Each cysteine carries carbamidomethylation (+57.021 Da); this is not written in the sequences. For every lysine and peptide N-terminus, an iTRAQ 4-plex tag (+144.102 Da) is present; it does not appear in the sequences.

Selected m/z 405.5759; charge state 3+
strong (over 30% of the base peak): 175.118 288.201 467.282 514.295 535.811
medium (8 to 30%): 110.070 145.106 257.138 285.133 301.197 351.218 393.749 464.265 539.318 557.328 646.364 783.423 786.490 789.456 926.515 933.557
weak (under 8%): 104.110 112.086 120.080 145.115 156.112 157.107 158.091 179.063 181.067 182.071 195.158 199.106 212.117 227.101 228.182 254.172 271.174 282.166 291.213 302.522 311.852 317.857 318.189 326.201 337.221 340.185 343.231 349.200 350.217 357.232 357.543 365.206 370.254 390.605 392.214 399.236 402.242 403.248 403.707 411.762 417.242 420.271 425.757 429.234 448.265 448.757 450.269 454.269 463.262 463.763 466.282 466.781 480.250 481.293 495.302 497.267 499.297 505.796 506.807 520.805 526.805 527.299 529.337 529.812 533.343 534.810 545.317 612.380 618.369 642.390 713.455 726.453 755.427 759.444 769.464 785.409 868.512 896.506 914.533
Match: HFKPEIR
Confidence: 90%
Elemental formula: C51[13C]6H91N15[15N]2O12 | Precursor mass error: -9.6 ppm | Backbone bonds with an ion: 6 of 6 | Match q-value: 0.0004 | Protein: Periodic tryptophan protein 2 homolog (PWP2, Q15269) | Residues the ladder does not order: none
Marked peaks: 288.20 y2, 467.28 y6++, 514.30 y4, 175.12 y1, 110.07 H immonium, 464.27 b5++, 786.49 y5, 351.22 b3++, 393.75 y5++, 933.56 y6, 646.36 int FKPE, 420.27 int FK, 271.17 y2-NH3, 497.27 y4-NH3, 227.10 int PE, 158.09 y1-NH3, 370.25 int KP, 499.30 int KPE, 282.17 b1, 112.09 R-NH3 immonium, 399.24 y3-H2O, 340.19 int PEI, 769.46 y5-NH3, 120.08 F immonium, 254.17 a1, 429.23 b2, 612.38 int KPEI, 157.11 y1-H2O, 520.81 b6++, 417.24 y3, 199.11 int PE-CO

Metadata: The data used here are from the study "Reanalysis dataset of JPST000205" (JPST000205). Sampled organism(s): Homo sapiens. Sample details: strain: HCT116; material: cells; health: colorectal cancer; itraq mix: metastatic clone (116, 117) vs non-metastatic parent clone (114, 115). The sample was digested using trypsin. What were the spectra measured on? LTQ Orbitrap Velos.